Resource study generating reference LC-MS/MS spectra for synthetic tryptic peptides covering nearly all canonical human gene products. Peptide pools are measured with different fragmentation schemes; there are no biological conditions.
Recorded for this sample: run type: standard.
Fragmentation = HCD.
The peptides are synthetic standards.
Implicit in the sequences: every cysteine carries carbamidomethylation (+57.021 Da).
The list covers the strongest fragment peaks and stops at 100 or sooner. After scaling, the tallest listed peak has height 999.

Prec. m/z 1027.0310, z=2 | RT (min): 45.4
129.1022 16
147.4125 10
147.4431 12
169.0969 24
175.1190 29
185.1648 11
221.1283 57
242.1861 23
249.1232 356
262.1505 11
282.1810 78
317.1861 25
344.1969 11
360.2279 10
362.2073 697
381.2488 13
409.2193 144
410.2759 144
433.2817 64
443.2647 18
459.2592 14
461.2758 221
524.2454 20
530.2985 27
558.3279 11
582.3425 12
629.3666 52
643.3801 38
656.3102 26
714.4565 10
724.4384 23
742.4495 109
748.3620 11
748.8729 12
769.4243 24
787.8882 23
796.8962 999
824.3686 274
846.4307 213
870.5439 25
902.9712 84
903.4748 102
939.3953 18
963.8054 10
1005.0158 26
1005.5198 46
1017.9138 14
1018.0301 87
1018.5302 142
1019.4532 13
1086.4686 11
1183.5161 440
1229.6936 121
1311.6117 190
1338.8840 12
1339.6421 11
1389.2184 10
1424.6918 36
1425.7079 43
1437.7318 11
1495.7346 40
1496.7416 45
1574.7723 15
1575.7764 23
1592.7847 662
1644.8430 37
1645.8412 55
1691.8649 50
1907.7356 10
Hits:
#1 TFIVPAIKPFDHYDFSR (confident)
Modifications: none | Explained intensity: 93% | Backbone bonds with an ion: 14 of 16 | Precursor neutral mass: 2052.047 Da | Order not shown by the fragments: T1-F2, H12-Y13
Peaks accounted for: y1 175.1190, y2 262.1505, y3 409.2193, y4 524.2454, y6 824.3686, y7 939.3953, y8 1086.4686, y9 1183.5161, y10 1311.6117, y10(2+) 656.3102, y11 1424.6918, y12 1495.7346, y13 1592.7847, y13(2+) 796.8962, y14 1691.8649, y14(2+) 846.4307, y15(2+) 902.9712, b2 249.1232, b3 362.2073, b4 461.2758, b5 558.3279, b6 629.3666, b7 742.4495, b8 870.5439, b11 1229.6936, b14 1644.8430, y13-H2O 1574.7723, y13-H2O(2+) 787.8882, b3-H2O 344.1969, b4-H2O 443.2647, b7-H2O 724.4384, a2 221.1283, a4 433.2817, a7 714.4565, parent-H2O(2+) 1018.0301, int(PA) 169.0969, int(IK) 242.1861, int(PAI) 282.1810, int(FIV) 360.2279, int(IVPA) 381.2488, int(PAIK) 410.2759, y15(2+)+i 903.4748, parent-H2O(2+)+i 1018.5302, y12+i 1496.7416, y13-H2O+i 1575.7764, b14+i 1645.8412